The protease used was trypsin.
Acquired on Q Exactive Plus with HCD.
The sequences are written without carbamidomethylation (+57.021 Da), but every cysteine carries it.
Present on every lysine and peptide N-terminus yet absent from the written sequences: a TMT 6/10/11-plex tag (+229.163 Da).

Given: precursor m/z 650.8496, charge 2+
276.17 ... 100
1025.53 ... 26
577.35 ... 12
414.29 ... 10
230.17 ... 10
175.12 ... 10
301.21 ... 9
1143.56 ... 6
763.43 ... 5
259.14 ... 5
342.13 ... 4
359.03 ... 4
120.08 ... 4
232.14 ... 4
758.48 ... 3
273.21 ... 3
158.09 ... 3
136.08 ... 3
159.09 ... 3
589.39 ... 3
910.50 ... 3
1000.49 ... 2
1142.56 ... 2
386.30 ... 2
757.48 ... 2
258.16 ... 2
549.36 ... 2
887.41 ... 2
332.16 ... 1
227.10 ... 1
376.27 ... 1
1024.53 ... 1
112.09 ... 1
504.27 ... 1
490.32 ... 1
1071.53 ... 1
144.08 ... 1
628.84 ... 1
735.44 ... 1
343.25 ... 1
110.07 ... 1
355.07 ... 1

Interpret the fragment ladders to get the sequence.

Converting the precursor at m/z 650.8496 (2+) to neutral mass gives 1299.685 Da.

From the C-terminus, the y series, with water plus one proton (19.018) as its origin:
y1 175.12: +156.10 = R
y2 276.17: +101.05 = T
y? 887.41: +611.24 = an unread stretch
y? 1000.49: +113.08 = L/I
Between the last y ion and the whole peptide (MH+): 300.20 = A with the terminal +229.16

b series (read from the N-terminus; start 1.007, a proton):
b1 301.21: +300.20 = A with the terminal +229.16
b2 414.29: +113.08 = L/I
b3 577.35: +163.06 = Y
b4 763.43: +186.08 = W
b5 910.50: +147.07 = F
b6 1025.53: +115.03 = a mass that would fit D
Remainder from the last b ion to MH+ minus water: 257.15 = tentatively R + T, order unknown

So far the sequence reads ALYWF<115.03>TR, with masses in place of the unread parts. Read L as L or I.

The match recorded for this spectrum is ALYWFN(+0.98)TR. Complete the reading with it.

115.03 = N(+0.98) (calculated 115.027)
The peptide's calculated mass is 1299.681 Da.

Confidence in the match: confident, 99%
Assigned peaks: 112.09 (imm R-NH3); 120.08 (imm F); 136.08 (imm Y); 158.09 (y(1)-NH3); 159.09 (imm W); 175.12 (y(1)); 230.17 (whole tag); 258.16 (y(2)-H2O); 259.14 (y(2)-NH3); 273.21 (a(1)); 276.17 (y(2)); 301.21 (b(1)); 386.30 (a(2)); 414.29 (b(2)); 549.36 (a(3)); 577.35 (b(3)); 735.44 (a(4)); 763.43 (b(4)); 887.41 (y(6)); 910.50 (b(5)); 1000.49 (y(7)); 1025.53 (b(6))